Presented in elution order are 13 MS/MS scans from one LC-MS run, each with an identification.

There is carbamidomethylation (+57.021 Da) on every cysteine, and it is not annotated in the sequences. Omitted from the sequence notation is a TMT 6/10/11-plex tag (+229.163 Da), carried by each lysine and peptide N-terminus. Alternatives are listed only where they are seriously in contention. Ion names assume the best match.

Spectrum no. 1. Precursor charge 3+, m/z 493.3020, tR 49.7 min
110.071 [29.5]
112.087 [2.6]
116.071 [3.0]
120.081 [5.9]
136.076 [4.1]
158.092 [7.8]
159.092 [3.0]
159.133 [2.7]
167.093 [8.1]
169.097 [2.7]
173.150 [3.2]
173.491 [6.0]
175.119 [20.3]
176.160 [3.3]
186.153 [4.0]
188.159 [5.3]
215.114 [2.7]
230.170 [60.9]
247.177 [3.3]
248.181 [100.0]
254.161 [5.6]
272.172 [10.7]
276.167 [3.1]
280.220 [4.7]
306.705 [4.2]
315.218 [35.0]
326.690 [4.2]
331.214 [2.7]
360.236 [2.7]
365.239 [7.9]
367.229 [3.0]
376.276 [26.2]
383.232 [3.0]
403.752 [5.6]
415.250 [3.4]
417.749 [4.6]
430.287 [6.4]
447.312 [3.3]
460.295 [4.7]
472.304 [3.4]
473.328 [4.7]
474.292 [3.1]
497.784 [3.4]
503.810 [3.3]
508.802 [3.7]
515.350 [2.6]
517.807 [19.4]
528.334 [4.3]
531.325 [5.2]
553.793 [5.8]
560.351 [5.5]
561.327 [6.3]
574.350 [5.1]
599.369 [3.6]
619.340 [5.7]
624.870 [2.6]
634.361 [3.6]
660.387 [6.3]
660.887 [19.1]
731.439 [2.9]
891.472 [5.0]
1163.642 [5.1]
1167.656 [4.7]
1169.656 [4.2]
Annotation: 175.12 (y1); 531.33 (y5); 731.44 (y7); 891.47 (y8); 417.75 (b3++); 474.29 (b4++); 517.81 (b5++); 574.35 (b6++); 158.09 (y1-NH3); 215.11 (y2-NH3); 508.80 (b5-H2O++); 112.09 (imm(R-NH3)); 230.17 (tag ion)
Rank 1: KCSLSLVGR
Confidence in the match: 0.90
Matched intensity: 26%

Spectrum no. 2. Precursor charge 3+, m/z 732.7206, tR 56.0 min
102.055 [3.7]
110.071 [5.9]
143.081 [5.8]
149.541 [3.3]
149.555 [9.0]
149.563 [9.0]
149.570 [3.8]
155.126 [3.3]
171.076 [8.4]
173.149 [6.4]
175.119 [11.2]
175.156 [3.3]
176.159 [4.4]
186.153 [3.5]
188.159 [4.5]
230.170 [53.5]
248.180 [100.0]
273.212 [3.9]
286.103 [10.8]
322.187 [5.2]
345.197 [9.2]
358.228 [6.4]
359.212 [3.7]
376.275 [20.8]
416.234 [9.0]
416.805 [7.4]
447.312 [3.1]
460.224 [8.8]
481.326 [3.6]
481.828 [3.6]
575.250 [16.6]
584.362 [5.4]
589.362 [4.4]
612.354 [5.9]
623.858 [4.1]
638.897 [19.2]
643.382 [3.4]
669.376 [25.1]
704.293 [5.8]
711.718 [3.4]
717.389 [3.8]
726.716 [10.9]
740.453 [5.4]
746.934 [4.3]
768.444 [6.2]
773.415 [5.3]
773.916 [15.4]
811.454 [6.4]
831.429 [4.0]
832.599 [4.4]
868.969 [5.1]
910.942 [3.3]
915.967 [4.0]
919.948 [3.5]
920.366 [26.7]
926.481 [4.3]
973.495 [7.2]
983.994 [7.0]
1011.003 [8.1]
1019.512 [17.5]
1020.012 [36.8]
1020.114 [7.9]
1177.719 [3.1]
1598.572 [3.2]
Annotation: 376.28 (y1); 832.60 (y3); 416.81 (y3++); 481.33 (y4++); 1177.72 (y6); 589.36 (y6++); 638.90 (y7++); 746.93 (y9++); 811.45 (y10++); 868.97 (y11++); 926.48 (y12++); 345.20 (b1); 460.22 (b2); 575.25 (b3); 704.29 (b4); 920.37 (b6); 910.94 (b12++); 726.72 (parent-H2O+++); 102.06 (imm(E)); 230.17 (tag ion); 481.83 (y4++ isotope)
Rank 1: DDDETDVSEEVKK
Confidence in the match: 0.99
Matched intensity: 36%

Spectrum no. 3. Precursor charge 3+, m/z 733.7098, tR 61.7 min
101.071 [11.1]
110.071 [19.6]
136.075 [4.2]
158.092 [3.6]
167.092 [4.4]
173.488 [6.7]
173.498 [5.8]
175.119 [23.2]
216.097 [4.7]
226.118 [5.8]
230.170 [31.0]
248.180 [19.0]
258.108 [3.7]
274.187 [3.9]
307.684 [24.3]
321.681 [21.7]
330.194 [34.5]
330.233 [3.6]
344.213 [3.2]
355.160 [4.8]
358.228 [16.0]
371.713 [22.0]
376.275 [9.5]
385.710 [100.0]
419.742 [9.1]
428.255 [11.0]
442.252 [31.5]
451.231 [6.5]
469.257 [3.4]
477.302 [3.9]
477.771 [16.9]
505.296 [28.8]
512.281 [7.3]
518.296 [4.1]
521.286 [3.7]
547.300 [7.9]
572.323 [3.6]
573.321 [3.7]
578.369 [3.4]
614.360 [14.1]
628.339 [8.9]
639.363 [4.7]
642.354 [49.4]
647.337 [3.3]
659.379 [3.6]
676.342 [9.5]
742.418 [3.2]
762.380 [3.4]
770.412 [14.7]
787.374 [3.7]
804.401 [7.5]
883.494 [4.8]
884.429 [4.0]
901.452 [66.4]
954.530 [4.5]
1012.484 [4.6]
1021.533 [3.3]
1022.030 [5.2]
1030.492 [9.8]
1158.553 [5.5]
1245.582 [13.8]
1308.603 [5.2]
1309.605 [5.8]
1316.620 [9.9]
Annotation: 175.12 (y1); 274.19 (y2); 547.30 (y4); 676.34 (y5); 804.40 (y6); 901.45 (y7); 451.23 (y7++); 1030.49 (y8); 1158.55 (y9); 1245.58 (y10); 1316.62 (y11); 358.23 (b1); 505.30 (b2); 642.35 (b3); 321.68 (b3++); 770.41 (b4); 385.71 (b4++); 883.49 (b5); 442.25 (b5++); 954.53 (b6); 477.77 (b6++); 521.29 (b7++); 158.09 (y1-NH3); 787.37 (y6-NH3); 884.43 (y7-NH3); 1012.48 (y8-H2O); 469.26 (b6-NH3++); 512.28 (b7-H2O++); 330.23 (a1); 477.30 (a2); 614.36 (a3); 742.42 (a4); 216.10 (int SQ); 226.12 (int PQ); 258.11 (int QE); 355.16 (int QEP); 101.07 (imm(Q)); 110.07 (imm(H)); 230.17 (tag ion)
Rank 1: QFHQLASQEPQECLVR
Confidence in the match: 0.99
Matched intensity: 73%

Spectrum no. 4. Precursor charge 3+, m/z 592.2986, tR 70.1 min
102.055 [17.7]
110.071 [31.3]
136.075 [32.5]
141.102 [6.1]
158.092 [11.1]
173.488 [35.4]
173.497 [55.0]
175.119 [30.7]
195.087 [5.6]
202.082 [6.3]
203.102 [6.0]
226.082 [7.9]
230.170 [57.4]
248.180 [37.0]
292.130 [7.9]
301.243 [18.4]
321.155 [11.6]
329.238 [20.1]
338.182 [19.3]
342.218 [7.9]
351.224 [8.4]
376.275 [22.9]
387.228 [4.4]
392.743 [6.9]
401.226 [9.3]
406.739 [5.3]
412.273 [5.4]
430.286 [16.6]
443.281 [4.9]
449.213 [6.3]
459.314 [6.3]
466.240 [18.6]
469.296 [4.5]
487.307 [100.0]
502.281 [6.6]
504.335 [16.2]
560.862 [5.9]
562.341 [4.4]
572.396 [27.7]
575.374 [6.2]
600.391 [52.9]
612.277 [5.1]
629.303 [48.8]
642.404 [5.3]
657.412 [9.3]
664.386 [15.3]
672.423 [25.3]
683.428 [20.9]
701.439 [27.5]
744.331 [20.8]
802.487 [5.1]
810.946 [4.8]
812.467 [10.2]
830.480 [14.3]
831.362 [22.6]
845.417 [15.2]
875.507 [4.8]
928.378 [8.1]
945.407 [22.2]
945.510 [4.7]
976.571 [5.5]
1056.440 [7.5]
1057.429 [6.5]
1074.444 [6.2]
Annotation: 175.12 (y1); 338.18 (y2); 466.24 (y3); 629.30 (y4); 744.33 (y5); 831.36 (y6); 945.41 (y7); 1074.44 (y8); 329.24 (b1); 430.29 (b2); 487.31 (b3); 600.39 (b4); 701.44 (b5); 830.48 (b6); 158.09 (y1-NH3); 321.16 (y2-NH3); 449.21 (y3-NH3); 612.28 (y4-NH3); 928.38 (y7-NH3); 1056.44 (y8-H2O); 1057.43 (y8-NH3); 412.27 (b2-H2O); 469.30 (b3-H2O); 683.43 (b5-H2O); 812.47 (b6-H2O); 301.24 (a1); 459.31 (a3); 572.40 (a4); 802.49 (a6); 202.08 (int NS); 292.13 (int YQ); 102.06 (imm(E)); 136.08 (imm(Y)); 230.17 (tag ion)
Rank 1: VTGLTENSDYQYR
Confidence in the match: 0.99
Matched intensity: 64%

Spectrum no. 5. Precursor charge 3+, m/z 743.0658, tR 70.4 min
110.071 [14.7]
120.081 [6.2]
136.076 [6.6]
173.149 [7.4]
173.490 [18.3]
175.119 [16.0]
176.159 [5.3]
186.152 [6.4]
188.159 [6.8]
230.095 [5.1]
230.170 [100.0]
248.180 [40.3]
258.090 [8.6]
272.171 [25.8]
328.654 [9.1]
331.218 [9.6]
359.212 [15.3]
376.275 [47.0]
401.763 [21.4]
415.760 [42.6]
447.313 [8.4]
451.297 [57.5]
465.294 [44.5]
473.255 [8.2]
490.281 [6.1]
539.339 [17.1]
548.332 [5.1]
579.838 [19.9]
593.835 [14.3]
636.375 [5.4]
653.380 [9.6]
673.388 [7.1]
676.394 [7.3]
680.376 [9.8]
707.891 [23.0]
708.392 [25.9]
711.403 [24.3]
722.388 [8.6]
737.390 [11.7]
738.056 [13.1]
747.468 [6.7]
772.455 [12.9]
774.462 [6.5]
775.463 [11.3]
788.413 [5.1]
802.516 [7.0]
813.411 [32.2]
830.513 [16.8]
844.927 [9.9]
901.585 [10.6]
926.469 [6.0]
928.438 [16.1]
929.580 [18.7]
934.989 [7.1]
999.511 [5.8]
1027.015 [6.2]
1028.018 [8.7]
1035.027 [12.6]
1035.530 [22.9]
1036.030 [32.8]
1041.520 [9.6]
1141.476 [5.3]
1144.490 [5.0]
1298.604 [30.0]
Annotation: 376.28 (y1); 539.34 (y2); 653.38 (y3); 813.41 (y4); 928.44 (y5); 1041.52 (y6); 1298.60 (y8); 934.99 (y11++); 359.21 (b1); 473.26 (b2); 830.51 (b3); 415.76 (b3++); 929.58 (b4); 465.29 (b4++); 593.84 (b6++); 707.89 (b8++); 844.93 (b10++); 331.22 (a1); 802.52 (a3); 901.59 (a4); 737.39 (parent-NH3+++); 136.08 (imm(Y)); 230.17 (tag ion); 708.39 (b8++ isotope)
Rank 1: ENKVPCLDCNYK
Confidence in the match: 0.99
Matched intensity: 51%

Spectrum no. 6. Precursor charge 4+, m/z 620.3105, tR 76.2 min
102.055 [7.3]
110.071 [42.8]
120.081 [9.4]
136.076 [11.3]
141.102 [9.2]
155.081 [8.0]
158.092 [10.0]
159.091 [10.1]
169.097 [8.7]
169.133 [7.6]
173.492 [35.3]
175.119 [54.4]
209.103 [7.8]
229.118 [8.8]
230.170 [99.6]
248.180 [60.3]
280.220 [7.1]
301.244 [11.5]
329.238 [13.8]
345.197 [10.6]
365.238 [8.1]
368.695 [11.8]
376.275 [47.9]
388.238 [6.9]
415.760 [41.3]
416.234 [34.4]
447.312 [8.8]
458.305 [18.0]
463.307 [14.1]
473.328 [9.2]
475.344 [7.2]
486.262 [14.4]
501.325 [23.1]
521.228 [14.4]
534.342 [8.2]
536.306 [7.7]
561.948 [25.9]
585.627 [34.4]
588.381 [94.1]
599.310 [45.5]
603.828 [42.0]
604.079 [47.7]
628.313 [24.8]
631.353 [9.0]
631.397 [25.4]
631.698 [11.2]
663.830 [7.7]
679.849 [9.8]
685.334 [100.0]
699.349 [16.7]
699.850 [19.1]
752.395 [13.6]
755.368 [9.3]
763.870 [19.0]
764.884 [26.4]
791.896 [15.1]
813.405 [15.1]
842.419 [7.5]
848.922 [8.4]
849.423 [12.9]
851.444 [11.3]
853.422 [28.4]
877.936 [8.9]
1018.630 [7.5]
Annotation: 175.12 (y1); 501.33 (y4); 486.26 (y8++); 599.31 (y10++); 663.83 (y11++); 699.35 (y12++); 763.87 (y13++); 813.41 (y14++); 848.92 (y15++); 345.20 (b1); 416.23 (b2); 628.31 (b4); 685.33 (b5); 853.42 (b7); 158.09 (y1-NH3); 388.24 (a2); 102.06 (imm(E)); 110.07 (imm(H)); 120.08 (imm(F)); 230.17 (tag ion); 699.85 (y12++ isotope); 849.42 (y15++ isotope)
Rank 1: DAPDGPAVEAEPEHAFDGLRR
Confidence in the match: 0.99
Matched intensity: 43%

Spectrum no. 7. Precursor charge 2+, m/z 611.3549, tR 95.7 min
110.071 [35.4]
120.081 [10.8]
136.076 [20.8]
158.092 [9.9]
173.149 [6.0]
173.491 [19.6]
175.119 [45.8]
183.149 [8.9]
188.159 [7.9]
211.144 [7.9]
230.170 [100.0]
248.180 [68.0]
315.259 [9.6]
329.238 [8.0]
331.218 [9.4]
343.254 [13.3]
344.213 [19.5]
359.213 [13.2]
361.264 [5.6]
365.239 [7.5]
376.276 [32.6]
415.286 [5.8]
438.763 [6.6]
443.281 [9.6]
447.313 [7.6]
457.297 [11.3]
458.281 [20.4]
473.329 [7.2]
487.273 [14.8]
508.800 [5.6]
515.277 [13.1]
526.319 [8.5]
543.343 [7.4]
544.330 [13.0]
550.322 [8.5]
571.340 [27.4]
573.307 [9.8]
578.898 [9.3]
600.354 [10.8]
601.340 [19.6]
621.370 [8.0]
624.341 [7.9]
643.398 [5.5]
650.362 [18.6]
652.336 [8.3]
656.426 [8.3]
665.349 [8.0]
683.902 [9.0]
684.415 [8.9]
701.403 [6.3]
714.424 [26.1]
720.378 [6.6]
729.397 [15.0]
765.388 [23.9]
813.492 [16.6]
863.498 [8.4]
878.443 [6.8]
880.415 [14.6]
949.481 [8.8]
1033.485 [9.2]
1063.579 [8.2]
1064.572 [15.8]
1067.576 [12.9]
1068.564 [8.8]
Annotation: 175.12 (y1); 621.37 (y5); 863.50 (y7); 359.21 (b1); 601.34 (b3); 714.42 (b4); 813.49 (b5); 158.09 (y1-NH3); 331.22 (a1); 136.08 (imm(Y)); 230.17 (tag ion)
Rank 1: ELELVYAR
Confidence in the match: 0.98
Matched intensity: 29%

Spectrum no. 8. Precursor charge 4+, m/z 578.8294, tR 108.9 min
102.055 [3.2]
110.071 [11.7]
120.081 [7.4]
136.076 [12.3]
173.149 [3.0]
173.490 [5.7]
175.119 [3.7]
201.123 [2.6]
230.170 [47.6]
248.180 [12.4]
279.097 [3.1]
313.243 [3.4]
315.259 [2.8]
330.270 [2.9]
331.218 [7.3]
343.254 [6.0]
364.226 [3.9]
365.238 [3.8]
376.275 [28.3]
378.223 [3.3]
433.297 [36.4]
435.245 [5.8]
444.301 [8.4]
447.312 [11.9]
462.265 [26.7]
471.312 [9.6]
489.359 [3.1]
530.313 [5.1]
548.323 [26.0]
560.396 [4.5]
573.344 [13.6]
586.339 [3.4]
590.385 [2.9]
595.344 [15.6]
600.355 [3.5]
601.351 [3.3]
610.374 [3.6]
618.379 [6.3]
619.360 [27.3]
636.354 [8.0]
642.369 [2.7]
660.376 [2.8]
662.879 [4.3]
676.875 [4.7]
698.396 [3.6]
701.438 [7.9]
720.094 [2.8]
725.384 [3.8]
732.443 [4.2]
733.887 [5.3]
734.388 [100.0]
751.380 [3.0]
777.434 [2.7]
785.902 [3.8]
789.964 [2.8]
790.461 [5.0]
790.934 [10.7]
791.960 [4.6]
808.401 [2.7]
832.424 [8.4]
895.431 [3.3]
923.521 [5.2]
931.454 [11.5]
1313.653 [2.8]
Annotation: 376.28 (y1); 433.30 (y2); 548.32 (y3); 619.36 (y4); 732.44 (y5); 331.22 (b1); 444.30 (b2); 573.34 (b3); 660.38 (b4); 832.42 (b6); 595.34 (b7++); 676.88 (b8++); 734.39 (b9++); 790.93 (b10++); 530.31 (y3-H2O); 601.35 (y4-H2O); 642.37 (b4-H2O); 586.34 (b7-H2O++); 725.38 (b9-H2O++); 279.10 (int YD); 636.35 (int DKY); 751.38 (int DKYD); 102.06 (imm(E)); 136.08 (imm(Y)); 230.17 (tag ion)
Rank 1: TLESGDKYDIIADGK
Confidence in the match: 0.99
Matched intensity: 64%

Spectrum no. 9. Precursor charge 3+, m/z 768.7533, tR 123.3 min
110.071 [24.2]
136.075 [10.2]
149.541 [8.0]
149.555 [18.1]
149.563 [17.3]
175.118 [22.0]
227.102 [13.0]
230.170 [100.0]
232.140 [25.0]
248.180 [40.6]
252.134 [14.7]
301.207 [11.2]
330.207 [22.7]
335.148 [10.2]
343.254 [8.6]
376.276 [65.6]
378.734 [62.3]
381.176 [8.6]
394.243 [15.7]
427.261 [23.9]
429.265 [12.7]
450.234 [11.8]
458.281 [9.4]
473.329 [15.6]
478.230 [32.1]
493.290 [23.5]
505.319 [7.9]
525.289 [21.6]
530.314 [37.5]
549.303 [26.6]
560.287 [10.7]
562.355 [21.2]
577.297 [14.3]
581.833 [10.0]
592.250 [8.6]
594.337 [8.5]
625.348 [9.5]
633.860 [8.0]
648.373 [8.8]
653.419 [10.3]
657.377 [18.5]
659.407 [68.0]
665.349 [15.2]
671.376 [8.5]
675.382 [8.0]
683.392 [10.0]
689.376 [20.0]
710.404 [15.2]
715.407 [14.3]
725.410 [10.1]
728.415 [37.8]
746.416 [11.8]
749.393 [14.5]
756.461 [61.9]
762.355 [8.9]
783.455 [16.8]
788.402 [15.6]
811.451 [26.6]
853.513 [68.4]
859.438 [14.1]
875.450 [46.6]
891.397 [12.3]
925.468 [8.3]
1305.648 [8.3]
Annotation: 376.28 (y1); 562.36 (y2); 659.41 (y3); 330.21 (y3++); 756.46 (y4); 378.73 (y4++); 853.51 (y5); 427.26 (y5++); 715.41 (y11++); 301.21 (b1); 429.27 (b2); 530.31 (b3); 728.42 (b5); 875.45 (b6); 710.40 (b5-H2O); 811.45 (b6-CH4SO); 227.10 (int PE); 252.13 (int PPG); 381.18 (int PGPE); 478.23 (int PPGPE); 577.30 (int PPGPEV); 230.17 (tag ion)
Rank 1: AQTPTM[Oxidation]PPGPEVPPPWK
Confidence in the match: 0.99
Matched intensity: 57%

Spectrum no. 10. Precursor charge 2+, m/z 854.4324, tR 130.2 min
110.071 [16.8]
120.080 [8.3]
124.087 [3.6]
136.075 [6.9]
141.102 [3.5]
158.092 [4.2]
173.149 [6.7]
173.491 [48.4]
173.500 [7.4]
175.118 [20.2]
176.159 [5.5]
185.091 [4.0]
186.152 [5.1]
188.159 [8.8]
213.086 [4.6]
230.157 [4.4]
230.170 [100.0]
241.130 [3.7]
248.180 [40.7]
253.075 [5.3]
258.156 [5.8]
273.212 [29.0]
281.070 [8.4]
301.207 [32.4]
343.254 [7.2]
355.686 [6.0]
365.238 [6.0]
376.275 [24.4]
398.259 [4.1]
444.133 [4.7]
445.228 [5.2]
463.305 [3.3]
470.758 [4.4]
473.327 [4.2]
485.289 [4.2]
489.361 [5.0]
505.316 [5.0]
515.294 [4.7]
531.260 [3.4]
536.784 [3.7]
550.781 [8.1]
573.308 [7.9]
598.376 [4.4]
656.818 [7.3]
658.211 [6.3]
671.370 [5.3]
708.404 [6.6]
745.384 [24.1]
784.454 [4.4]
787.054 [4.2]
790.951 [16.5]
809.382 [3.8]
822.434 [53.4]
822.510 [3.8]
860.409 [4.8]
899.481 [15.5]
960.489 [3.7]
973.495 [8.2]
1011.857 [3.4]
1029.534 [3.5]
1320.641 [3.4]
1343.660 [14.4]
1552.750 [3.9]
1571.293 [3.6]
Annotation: 175.12 (y1); 809.38 (y7); 301.21 (b1); 398.26 (b2); 485.29 (b3); 671.37 (b4); 784.45 (b5); 899.48 (b6); 158.09 (y1-NH3); 258.16 (y2-CH4SO); 745.38 (y7-CH4SO); 860.41 (y8-CH4SO); 973.50 (y9-CH4SO); 1343.66 (y12-CH4SO); 273.21 (a1); 822.43 (parent-CH4SO++); 230.17 (tag ion)
Rank 1: APSWIDTGLSEM[Oxidation]R
Confidence in the match: 0.99
Matched intensity: 48%; Protein: Alpha-crystallin B chain (CRYAB, Q7M2W6)

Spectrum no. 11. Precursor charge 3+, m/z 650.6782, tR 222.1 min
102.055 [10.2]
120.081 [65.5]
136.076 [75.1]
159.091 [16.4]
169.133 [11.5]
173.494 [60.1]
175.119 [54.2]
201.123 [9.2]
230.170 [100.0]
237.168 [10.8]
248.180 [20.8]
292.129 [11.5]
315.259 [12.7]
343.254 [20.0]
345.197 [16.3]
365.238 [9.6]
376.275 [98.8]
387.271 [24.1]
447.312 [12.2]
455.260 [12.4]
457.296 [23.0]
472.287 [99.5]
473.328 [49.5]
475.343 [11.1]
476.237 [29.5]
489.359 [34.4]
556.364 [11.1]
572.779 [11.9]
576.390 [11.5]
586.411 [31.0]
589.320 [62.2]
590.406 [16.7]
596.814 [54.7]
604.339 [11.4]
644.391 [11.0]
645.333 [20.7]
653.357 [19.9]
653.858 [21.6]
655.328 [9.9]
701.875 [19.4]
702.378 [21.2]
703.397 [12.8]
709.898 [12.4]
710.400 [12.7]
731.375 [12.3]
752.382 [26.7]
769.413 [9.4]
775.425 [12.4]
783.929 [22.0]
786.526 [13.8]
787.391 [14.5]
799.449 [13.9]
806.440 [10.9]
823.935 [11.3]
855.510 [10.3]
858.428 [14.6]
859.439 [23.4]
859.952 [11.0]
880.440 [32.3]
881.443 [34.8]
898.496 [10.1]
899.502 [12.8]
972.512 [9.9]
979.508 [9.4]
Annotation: 175.12 (y1); 472.29 (y4); 787.39 (y7); 858.43 (y8); 345.20 (b1); 476.24 (b2); 589.32 (b3); 752.38 (b4); 880.44 (b5); 979.51 (b6); 455.26 (y4-NH3); 102.06 (imm(E)); 136.08 (imm(Y)); 230.17 (tag ion); 881.44 (b5 isotope)
Rank 1: DMIYQVLAAEDPSLR
Confidence in the match: 0.99
Matched intensity: 37%

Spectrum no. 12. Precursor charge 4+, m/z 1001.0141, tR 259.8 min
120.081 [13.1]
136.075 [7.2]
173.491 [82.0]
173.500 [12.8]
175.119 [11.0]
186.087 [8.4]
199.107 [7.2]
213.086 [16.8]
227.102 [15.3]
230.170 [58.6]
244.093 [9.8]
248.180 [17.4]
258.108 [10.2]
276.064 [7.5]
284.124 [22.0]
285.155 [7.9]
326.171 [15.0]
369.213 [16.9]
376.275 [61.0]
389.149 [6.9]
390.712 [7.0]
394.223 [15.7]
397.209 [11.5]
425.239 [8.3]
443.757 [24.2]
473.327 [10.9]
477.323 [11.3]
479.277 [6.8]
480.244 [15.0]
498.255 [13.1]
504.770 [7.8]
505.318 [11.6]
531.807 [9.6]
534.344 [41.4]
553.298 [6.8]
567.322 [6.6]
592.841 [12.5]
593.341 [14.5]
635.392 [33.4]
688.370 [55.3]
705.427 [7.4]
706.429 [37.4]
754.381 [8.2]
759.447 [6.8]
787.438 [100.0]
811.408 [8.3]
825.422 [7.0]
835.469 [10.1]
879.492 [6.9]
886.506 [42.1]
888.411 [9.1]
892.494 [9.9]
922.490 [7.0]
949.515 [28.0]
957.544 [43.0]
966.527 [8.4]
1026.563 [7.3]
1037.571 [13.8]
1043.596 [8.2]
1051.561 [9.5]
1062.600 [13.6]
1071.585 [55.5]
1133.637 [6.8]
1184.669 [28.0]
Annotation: 376.28 (y1); 477.32 (y2); 534.34 (y3); 635.39 (y4); 706.43 (y5); 835.47 (y6); 949.52 (y7); 1062.60 (y8); 531.81 (y8++); 688.37 (b4); 787.44 (b5); 886.51 (b6); 957.54 (b7); 1071.59 (b8); 1184.67 (b9); 759.45 (a5); 1043.60 (a8); 186.09 (int AN); 199.11 (int TP); 213.09 (int PD); 227.10 (int PE); 244.09 (int NE); 258.11 (int QE); 284.12 (int PEG); 285.16 (int VAN); 326.17 (int PDL); 369.21 (int GLTP); 397.21 (int IPEG); 425.24 (int PDLV); 498.26 (int PEGLT); 553.30 (int PDLVQ); 230.17 (tag ion)
Rank 1: VTEEVVANIPEGLTPDLVQEACESELNEATGTK
Confidence in the match: 0.90
Matched intensity: 67%; Protein: Reticulon (RTN4, A0A8D1UIZ3)

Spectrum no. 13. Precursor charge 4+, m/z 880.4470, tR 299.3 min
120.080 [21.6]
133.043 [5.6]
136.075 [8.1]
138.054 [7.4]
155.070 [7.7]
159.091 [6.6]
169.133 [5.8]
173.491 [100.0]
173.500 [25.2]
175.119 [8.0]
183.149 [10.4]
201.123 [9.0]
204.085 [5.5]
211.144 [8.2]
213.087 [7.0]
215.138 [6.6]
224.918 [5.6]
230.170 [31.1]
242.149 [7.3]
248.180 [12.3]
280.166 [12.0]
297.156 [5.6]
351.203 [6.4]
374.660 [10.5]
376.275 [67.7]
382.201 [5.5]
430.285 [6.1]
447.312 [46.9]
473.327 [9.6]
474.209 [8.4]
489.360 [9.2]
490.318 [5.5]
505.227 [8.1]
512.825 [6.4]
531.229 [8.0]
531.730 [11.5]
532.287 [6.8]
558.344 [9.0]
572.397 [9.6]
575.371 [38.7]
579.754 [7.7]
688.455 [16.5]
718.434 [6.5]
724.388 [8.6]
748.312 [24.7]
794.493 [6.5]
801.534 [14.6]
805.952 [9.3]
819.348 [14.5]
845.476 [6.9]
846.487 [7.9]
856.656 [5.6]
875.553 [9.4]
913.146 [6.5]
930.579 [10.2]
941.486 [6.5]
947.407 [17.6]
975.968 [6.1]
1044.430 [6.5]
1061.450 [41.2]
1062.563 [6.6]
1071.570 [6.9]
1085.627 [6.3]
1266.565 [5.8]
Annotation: 376.28 (y1); 447.31 (y2); 575.37 (y3); 688.46 (y4); 801.53 (y5); 930.58 (y6); 505.23 (b2); 748.31 (b4); 819.35 (b5); 947.41 (b6); 1061.45 (b7); 430.29 (y2-NH3); 558.34 (y3-NH3); 1044.43 (b7-NH3); 242.15 (int AGL); 133.04 (imm(C(cam))); 230.17 (tag ion)
Rank 1: CDQDAQNPLSAGLQGACLMETVELLQAK
Confidence in the match: 0.90
Matched intensity: 43%; Protein: Dynactin subunit 2 (DCTN2, A0A5G2QD80)

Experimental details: Derived from Sus scrofa domesticus. Sample details: strain: Large White; material: myocardial tissue. Digestion: trypsin. Spectra were recorded on Orbitrap Fusion using HCD fragmentation.